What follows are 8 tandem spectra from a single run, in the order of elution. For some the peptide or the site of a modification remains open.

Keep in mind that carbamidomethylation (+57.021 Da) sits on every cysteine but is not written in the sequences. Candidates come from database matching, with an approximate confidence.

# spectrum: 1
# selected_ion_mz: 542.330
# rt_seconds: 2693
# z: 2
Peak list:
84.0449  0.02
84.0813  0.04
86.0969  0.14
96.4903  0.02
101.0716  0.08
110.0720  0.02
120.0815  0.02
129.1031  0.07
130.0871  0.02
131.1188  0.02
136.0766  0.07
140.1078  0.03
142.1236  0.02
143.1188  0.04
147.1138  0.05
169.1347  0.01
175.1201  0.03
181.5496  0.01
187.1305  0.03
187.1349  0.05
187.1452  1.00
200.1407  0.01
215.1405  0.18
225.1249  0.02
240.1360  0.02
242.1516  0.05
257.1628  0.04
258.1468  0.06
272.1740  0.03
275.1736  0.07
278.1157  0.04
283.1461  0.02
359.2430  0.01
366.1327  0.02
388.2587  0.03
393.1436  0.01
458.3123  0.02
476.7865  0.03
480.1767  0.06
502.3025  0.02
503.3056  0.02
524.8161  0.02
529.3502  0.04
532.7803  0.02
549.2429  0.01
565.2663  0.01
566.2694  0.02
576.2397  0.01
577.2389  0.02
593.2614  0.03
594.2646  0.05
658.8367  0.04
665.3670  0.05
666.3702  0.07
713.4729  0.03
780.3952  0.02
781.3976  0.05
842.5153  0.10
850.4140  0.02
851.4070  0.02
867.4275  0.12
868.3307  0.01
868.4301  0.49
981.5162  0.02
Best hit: IQEK(+56.03)AVK(+56.03)R
P(correct): 40%
Peak annotations: 84.0449 imm(E-H2O), 86.0969 imm(L/I), 101.0716 imm(Q), 175.1201 y1+, 225.1249 b2-NH3+, 242.1516 b2+, 359.2430 y2+, 458.3123 y3+, 476.7865 y7-H2O++, 529.3502 y4+, 713.4729 y5+, 842.5153 y6+

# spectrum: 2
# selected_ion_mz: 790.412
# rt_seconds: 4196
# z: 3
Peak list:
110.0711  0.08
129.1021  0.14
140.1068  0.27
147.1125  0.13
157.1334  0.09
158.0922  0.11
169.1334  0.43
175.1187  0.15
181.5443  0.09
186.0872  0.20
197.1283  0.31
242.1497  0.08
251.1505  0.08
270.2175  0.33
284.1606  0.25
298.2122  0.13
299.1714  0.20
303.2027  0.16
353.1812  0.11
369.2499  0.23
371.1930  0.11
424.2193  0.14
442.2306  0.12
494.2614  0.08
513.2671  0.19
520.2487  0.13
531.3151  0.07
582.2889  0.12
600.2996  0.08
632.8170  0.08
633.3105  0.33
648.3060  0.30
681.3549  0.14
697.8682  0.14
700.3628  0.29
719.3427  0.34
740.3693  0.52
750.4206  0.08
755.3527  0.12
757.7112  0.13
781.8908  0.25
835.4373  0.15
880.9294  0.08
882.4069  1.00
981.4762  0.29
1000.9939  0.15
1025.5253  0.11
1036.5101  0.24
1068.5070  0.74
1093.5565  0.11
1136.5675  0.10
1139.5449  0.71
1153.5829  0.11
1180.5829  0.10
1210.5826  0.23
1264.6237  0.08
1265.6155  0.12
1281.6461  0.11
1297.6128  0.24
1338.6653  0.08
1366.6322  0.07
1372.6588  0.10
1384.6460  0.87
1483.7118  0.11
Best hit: K(+56.03)LALQLHPDRNPDDPQAQEK
P(correct): 40%
Peak annotations: 110.0711 imm(H), 129.1021 y1-H2O+, 147.1125 y1+, 157.1334 a1+, 270.2175 a2+, 298.2122 b2+, 369.2499 b3+, 700.3628 y6+, 755.3527 y13++, 835.4373 b14++, 1000.9939 y17++, 1036.5101 y18++, 1297.6128 y11+

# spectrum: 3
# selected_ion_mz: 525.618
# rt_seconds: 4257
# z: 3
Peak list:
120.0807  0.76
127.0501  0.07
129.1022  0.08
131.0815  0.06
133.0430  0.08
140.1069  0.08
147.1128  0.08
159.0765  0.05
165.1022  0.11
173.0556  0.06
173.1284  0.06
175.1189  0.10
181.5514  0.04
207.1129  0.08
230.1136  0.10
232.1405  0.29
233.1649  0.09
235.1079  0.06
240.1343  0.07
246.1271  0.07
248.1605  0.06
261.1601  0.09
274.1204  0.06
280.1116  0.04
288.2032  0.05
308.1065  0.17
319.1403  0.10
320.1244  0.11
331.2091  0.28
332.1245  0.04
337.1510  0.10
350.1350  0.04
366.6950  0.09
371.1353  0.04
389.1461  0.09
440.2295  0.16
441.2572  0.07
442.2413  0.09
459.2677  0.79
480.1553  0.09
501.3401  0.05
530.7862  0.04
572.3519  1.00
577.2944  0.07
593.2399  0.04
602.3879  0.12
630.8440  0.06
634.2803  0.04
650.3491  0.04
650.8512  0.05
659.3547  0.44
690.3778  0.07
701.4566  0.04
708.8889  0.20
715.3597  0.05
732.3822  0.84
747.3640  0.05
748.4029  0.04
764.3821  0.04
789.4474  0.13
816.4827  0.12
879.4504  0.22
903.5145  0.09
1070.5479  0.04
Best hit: GTVGSILDRK(+56.03)DETK
P(correct): 35%
Peak annotations: 129.1022 y1-H2O+, 131.0815 a2+, 147.1128 y1+, 159.0765 b2+, 240.1343 b3-H2O+, 248.1605 y2+, 530.7862 y8++, 630.8440 y10++, 650.3491 y11-H2O++, 650.8512 y11-H2O++ isotope, 659.3547 y11++, 708.8889 y12++

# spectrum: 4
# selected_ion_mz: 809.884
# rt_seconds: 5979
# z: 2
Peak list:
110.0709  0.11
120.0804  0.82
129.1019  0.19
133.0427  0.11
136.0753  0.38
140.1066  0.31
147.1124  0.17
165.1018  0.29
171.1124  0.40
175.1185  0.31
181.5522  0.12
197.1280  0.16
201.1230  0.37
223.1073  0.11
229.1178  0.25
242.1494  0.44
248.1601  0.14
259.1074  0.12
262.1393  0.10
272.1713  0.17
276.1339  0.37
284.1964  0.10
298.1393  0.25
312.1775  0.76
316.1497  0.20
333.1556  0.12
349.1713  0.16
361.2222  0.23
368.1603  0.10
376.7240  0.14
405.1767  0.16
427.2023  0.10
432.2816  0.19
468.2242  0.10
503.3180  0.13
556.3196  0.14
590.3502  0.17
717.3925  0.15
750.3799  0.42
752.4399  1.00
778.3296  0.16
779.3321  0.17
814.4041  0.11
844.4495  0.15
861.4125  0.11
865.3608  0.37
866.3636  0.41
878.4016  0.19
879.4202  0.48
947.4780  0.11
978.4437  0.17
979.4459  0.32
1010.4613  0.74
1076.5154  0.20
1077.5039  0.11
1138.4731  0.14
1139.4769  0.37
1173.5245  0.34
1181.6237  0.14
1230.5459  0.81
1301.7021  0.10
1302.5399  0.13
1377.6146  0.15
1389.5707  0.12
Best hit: IGAFGYMECSAK(+56.03)TK
P(correct): 90%
PTMs: propionylation on K12 | Matched intensity: 42% | Bond coverage: 12 of 13 | Residues whose order the peaks leave open: I1-G2
Peak annotations: 120.0804 imm(F), 129.1019 y1-H2O+, 133.0427 imm(C(cam)), 136.0753 imm(Y), 147.1124 y1+, 171.1124 b2+, 242.1494 b3+, 248.1601 y2+, 276.1339 int GAF, 333.1556 int GAFG, 368.1603 int FGY, 432.2816 y3+, 503.3180 y4+, 590.3502 y5+, 750.3799 y6+, 861.4125 y7-H2O+, 879.4202 y7+, 1010.4613 y8+, 1173.5245 y9+, 1230.5459 y10+, 1377.6146 y11+

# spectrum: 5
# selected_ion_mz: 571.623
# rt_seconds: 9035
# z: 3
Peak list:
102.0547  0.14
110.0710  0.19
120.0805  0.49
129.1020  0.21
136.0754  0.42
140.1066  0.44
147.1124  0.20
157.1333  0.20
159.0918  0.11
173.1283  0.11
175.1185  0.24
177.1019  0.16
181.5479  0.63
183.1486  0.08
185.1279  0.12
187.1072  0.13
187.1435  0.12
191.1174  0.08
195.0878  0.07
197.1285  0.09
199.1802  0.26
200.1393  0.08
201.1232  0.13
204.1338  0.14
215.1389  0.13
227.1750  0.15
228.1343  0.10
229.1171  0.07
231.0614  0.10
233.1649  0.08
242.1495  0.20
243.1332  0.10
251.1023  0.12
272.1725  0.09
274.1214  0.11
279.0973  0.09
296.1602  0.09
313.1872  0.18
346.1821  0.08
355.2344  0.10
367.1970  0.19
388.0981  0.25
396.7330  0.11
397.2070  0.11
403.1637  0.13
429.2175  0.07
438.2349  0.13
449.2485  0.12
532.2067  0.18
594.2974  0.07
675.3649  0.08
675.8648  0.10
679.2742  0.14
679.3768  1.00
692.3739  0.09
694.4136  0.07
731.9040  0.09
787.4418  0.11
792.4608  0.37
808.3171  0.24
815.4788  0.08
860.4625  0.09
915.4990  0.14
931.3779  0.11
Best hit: CLEEFELLGK(+56.03)AYGK
P(correct): 90%
PTMs: propionylation on K10 | Matched intensity: 43% | Bond coverage: 11 of 13 | Residues whose order the peaks leave open: C1-L2, G9-K10
Peak annotations: 102.0547 imm(E), 120.0805 imm(F), 129.1020 y1-H2O+, 136.0754 imm(Y), 147.1124 y1+, 187.1072 y2-NH3+, 204.1338 y2+, 274.1214 b2+, 313.1872 int GK(+56.03)A, 355.2344 int LGK(+56.03), 367.1970 y3+, 396.7330 y7++, 403.1637 b3+, 438.2349 y4+, 532.2067 b4+, 679.2742 b5+, 679.3768 y6+, 792.4608 y7+, 808.3171 b6+

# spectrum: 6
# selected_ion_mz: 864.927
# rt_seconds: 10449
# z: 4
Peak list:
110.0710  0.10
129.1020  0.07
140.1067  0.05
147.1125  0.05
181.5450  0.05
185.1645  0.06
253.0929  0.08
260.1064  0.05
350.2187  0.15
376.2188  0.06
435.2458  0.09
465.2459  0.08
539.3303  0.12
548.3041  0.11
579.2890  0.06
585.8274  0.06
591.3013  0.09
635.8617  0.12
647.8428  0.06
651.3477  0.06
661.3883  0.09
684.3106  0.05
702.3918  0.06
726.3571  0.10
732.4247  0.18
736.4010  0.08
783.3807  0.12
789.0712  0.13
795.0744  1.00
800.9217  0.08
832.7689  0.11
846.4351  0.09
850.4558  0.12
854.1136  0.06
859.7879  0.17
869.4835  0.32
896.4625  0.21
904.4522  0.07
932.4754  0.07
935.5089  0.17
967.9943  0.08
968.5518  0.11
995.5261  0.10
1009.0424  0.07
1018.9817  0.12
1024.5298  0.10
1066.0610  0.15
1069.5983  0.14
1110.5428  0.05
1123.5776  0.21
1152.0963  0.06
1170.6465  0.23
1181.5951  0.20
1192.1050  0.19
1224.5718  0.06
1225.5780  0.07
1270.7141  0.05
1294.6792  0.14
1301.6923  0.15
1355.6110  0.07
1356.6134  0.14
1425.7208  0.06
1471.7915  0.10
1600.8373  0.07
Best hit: FLK(+56.03)SGDAAIVDM(+15.99)VPGKPMCVESFSDYPPLGR at M+1
P(correct): 40%
Peak annotations: 539.3303 y5+, 702.3918 y6+, 846.4351 b8+, 904.4522 y8+, 1018.9817 y18++

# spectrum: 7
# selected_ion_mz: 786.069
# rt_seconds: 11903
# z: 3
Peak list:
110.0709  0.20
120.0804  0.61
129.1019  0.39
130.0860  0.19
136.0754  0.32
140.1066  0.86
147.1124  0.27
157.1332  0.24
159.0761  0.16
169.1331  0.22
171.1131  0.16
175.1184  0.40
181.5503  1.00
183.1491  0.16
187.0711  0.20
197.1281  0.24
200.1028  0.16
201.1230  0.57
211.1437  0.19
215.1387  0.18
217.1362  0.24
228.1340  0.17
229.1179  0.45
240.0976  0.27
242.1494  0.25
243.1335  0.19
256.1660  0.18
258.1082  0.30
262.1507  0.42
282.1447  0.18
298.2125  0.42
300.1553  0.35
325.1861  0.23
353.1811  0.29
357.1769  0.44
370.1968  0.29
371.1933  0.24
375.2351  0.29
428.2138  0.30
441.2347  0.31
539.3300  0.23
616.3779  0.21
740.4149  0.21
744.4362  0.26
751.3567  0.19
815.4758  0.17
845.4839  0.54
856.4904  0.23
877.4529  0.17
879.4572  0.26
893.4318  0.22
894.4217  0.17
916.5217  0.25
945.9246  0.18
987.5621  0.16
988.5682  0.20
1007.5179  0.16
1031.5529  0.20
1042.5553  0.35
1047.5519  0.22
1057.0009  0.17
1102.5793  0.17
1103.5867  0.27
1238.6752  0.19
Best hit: unassigned

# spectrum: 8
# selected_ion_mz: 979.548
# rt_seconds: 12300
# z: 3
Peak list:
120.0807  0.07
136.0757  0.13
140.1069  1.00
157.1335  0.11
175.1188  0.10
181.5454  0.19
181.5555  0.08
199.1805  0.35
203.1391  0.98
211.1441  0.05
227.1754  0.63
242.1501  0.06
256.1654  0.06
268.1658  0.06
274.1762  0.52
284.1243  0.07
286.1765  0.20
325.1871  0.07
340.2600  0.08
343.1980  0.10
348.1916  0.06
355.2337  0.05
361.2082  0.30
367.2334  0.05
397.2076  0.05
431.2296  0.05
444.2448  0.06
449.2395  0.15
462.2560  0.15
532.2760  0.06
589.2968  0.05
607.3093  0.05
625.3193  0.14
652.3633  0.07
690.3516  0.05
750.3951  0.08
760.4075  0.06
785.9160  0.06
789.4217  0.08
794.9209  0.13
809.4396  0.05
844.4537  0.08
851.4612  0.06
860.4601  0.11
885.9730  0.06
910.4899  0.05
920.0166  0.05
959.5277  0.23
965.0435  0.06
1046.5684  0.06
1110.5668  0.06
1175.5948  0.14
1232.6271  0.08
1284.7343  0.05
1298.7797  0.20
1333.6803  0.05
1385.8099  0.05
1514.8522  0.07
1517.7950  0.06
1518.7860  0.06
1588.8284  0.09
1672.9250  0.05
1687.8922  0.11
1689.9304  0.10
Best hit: HLAPPQSLPVCALVLCVPGIPRARASR at M+1
P(correct): 50%
Other possibilities: ILLYSLNLQFKGIQVTATTPSM(+15.99)RAVR (confidence 10%)
Different peptides fit this precursor.
Peak annotations (best match): 175.1188 y1+, 462.2560 b9-H2O++, 844.4537 b8+, 1046.5684 y19++

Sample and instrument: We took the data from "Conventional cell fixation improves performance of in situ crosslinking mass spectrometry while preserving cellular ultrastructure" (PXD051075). The study covers Escherichia coli and Homo sapiens. Recorded for this sample: strain: A549; material: cells; treatment: 4% formaldehyde fixation; dose: 1 mM labeling reagent; time: 30 min labeling; medium: Ham's F-12K with 10% FBS. Protease for the digest: trypsin. The fragmentation method was HCD, and the measurements were made on Orbitrap Eclipse.